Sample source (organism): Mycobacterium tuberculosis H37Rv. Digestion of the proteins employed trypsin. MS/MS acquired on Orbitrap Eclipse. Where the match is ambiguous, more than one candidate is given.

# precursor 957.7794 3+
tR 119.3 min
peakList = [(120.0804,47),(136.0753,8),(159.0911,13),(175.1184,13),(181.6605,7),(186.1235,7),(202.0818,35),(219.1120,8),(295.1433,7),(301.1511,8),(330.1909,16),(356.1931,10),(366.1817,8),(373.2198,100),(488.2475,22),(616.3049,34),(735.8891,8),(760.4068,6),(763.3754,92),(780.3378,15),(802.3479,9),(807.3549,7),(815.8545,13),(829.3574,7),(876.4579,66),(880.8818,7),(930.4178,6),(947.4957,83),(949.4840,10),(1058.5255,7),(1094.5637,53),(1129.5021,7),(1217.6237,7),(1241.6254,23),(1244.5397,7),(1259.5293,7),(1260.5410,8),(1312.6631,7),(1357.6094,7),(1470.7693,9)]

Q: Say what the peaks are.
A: 120.0804 [imm. F] | 136.0753 [imm. Y] | 175.1184 [y1] | 202.0818 [b2] | 219.1120 [AF internal] | 295.1433 [FF internal] | 301.1511 [b3] | 356.1931 [y3-NH3] | 366.1817 [AFF internal] | 373.2198 [y3] | 488.2475 [y4] | 616.3049 [y5] | 763.3754 [y6] | 780.3378 [b14 2+] | 815.8545 [b15 2+] | 829.3574 [b8] | 876.4579 [y7] | 880.8818 [b16-NH3 2+] | 947.4957 [y8] | 1094.5637 [y9] | 1129.5021 [b10] | 1241.6254 [y10] | 1312.6631 [y11] | 1357.6094 [b12]

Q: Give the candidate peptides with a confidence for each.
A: SNVDDVQAHYDLSDAFFALFQDPTR
How sure: 99%

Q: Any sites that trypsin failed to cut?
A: No.

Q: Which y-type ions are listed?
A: y1, y3, y4, y5, y6, y7, y8, y9, y10 and y11.

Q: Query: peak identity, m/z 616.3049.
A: m/z 616.3049 is y5: the last 5 residues (QDPTR), charge 1+.

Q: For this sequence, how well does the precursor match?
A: The theoretical value, m/z 957.7789, yields a relative error of +0.6 ppm.